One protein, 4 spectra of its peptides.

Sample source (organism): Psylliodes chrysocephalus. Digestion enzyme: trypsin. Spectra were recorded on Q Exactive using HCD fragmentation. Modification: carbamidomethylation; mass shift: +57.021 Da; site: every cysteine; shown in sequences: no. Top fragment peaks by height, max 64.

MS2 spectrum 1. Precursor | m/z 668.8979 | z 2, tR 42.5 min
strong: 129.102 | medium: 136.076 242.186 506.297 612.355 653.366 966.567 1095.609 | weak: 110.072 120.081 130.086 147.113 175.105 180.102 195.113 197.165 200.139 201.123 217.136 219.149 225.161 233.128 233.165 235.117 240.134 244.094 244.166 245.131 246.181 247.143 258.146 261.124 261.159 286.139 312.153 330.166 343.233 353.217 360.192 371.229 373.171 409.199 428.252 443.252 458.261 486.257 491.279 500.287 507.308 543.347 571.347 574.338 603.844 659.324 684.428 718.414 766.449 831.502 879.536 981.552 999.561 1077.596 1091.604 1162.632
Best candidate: IKESLIFPYVK
P(correct): 99%
Alternative assignments: -
Ion assignments:
147.113 y1
246.181 y2
506.297 y4
653.366 y5
766.449 y6
879.536 y7
966.567 y8
1095.609 y9
612.355 y10^2
242.186 b2
371.229 b3
458.261 b4
571.347 b5
684.428 b6
831.502 b7
1091.604 b9
129.102 y1-18
130.086 y1-17
1077.596 y9-18
603.844 y10-17^2
225.161 b2-17
353.217 b3-18
343.233 a3
543.347 a5
201.123 SL internal
233.128 PY-28 internal
233.165 IF-28 internal
240.134 KE-18 internal
245.131 FP internal
258.146 KE internal
261.124 PY internal
261.159 IF internal
312.153 ESL-18 internal
330.166 ESL internal
360.192 PYV internal
443.252 ESLI internal
120.081 immonium F
136.076 immonium Y

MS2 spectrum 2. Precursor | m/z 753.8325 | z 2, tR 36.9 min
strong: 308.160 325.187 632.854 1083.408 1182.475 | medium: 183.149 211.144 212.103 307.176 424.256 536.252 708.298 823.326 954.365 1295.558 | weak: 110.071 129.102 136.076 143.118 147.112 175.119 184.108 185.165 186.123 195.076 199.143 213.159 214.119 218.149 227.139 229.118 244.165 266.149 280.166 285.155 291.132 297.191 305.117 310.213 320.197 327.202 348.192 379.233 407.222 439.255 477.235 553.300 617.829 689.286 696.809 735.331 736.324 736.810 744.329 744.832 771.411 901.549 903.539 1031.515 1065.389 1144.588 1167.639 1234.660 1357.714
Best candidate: NPIVEMDGDEMTR
P(correct): 99%
Alternative assignments: -
Ion assignments:
175.119 y1
536.252 y4
708.298 y6
823.326 y7
954.365 y8
1083.408 y9
1182.475 y10
1295.558 y11
696.809 y12^2
212.103 b2
325.187 b3
424.256 b4
553.300 b5
1065.389 y9-18
195.076 b2-17
307.176 b3-18
308.160 b3-17
184.108 a2
297.191 a3
744.832 precursor-18^2
183.149 PI-28 internal
185.165 IV-28 internal
211.144 PI internal
213.159 IV internal
229.118 VE internal
310.213 PIV internal
439.255 PIVE internal

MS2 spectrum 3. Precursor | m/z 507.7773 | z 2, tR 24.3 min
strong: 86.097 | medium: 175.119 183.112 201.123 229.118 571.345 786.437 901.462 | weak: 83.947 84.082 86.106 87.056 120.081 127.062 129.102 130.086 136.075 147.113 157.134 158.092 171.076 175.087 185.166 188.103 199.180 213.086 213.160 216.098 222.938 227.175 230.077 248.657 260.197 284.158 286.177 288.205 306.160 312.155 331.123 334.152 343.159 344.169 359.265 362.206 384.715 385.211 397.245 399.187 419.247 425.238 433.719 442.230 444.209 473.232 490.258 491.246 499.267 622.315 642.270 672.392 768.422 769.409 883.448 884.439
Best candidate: LDNTPDVIK
P(correct): 99%
Alternative assignments: -
Ion assignments:
147.113 y1
260.197 y2
359.265 y3
571.345 y5
286.177 y5^2
672.392 y6
786.437 y7
901.462 y8
229.118 b2
343.159 b3
444.209 b4
129.102 y1-18
130.086 y1-17
768.422 y7-18
769.409 y7-17
384.715 y7-18^2
385.211 y7-17^2
883.448 y8-18
884.439 y8-17
442.230 y8-18^2
201.123 a2
499.267 precursor-17^2
185.166 VI-28 internal
188.103 NT-28 internal
213.086 PD internal
213.160 VI internal
216.098 NT internal
230.077 DN internal
312.155 PDV internal
331.123 DNT internal
425.238 PDVI internal
84.082 immonium K-17
86.097 immonium L/I
87.056 immonium N

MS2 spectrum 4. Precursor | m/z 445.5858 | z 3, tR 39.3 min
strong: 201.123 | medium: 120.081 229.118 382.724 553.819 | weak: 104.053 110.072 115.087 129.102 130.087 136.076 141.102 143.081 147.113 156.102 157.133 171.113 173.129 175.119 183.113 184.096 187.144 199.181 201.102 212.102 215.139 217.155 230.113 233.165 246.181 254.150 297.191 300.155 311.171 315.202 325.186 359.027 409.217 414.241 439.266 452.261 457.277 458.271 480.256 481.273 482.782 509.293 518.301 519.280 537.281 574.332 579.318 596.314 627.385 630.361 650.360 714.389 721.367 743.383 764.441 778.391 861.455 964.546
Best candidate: DLAASIHGLPNVK
P(correct): 99%
Alternative assignments: -
Ion assignments:
147.113 y1
246.181 y2
457.277 y4
627.385 y6
764.441 y7
382.724 y7^2
439.266 y8^2
482.782 y9^2
518.301 y10^2
553.819 y11^2
229.118 b2
300.155 b3
129.102 y1-18
130.087 y1-17
509.293 y10-18^2
201.123 a2
115.087 AA-28 internal
143.081 AA internal
171.113 GL internal
212.102 PN internal
230.113 AAS internal
311.171 PNV internal
325.186 LPN internal
409.217 ASIH internal
110.072 immonium H

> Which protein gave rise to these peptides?
Isocitrate dehydrogenase [NADP] (PSYICH_LOCUS5210, A0A9P0CM69).

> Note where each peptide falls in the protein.
NPIVEMDGDEMTR (42-54), IKESLIFPYVK (60-70), LDNTPDVIK (378-386), DLAASIHGLPNVK (407-419).

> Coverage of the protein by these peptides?
Sequence coverage is 10% (46 of 441 residues).